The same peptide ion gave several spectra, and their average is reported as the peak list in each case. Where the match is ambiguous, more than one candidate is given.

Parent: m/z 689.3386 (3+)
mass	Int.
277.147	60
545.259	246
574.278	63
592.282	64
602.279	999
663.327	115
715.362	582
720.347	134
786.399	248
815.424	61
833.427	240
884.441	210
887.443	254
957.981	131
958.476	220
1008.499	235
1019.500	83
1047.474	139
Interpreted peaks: 545.259 (y5); 602.279 (y6 +G); 715.362 (y7 +L); 786.399 (y8 +A); 887.443 (y9 +T); 1047.474 (y10 +C(+57.02)); 277.147 (b2 +YL); 592.282 (b5 +DSL); 663.327 (b6 +A); 720.347 (b7 +G); 833.427 (b8 +L); 1019.500 (b9 +W); 574.278 (b5-H2O); 815.424 (b8-H2O)
Sequences that fit:
1) YLDSLAGLWC(+57.02)TALGGSEPR (confident)
Mods: carbamidomethylation on C10
Share of listed intensity explained: 81%
Bond coverage: 11 of 18
Residues whose order the peaks leave open: Y1-L2, D3-L5, G15-R19

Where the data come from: Organism: Zea mays. Tandem mass spectra were obtained by CID.